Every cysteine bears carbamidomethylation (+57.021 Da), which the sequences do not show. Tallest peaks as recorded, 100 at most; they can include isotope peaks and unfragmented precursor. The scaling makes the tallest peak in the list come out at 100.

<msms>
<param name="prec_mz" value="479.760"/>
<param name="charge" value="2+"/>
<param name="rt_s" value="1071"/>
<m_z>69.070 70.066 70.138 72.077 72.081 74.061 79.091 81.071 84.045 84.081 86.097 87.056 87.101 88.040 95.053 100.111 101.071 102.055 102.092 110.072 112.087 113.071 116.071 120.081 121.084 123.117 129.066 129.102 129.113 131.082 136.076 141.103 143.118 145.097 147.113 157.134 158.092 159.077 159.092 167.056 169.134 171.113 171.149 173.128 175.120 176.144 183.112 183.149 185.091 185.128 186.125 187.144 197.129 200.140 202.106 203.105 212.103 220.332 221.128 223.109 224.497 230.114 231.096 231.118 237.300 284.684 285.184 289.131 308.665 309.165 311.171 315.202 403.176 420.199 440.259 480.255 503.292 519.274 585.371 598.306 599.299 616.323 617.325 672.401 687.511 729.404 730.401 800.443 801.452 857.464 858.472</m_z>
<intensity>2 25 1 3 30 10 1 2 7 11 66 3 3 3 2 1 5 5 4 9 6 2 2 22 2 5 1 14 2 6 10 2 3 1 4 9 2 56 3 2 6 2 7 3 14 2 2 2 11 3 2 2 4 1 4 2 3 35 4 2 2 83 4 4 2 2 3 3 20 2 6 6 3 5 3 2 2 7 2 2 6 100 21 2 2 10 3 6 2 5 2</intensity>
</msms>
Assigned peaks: 175.120 is y1, 420.199 is y3, 519.274 is y4, 616.323 is y5, 308.665 is y5²⁺, 729.404 is y6, 800.443 is y7, 857.464 is y8, 159.077 is b2, 230.114 is b3, 158.092 is y1-NH3, 289.131 is y2-NH3, 403.176 is y3-NH3, 599.299 is y5-NH3, 212.103 is b3-H2O, 74.061 is a1, 131.082 is a2, 101.071 is int. GA-CO, 129.066 is int. GA, 157.134 is int. AL-CO, 169.134 is int. PV-CO, 185.128 is int. AL, 197.129 is int. PV, 311.171 is int. PVN, 70.066 is immonium P, 72.081 is immonium V, 86.097 is immonium L/I, 87.056 is immonium N, 112.087 is immonium R-NH3, 129.113 is immonium R, 87.101 is immonium L/I M+1, 231.118 is b3 M+1, 309.165 is y5²⁺ M+1, 617.325 is y5 M+1, 730.401 is y6 M+1, 801.452 is y7 M+1, 858.472 is y8 M+1
Best candidate: TGALPVNMR
Assignment confidence: firm
Modified residues: none; Chemical formula: C40H71N13O12S; Bond coverage: 7 of 8; Precursor neutral mass: 957.505 Da; Order taken from the database: N7-M8

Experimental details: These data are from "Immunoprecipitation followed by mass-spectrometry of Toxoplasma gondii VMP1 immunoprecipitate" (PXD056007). The sample analysed here came from Toxoplasma gondii RH. Proteolysis was carried out with trypsin. Acquisition details: instrument Q Exactive HF, fragmentation HCD.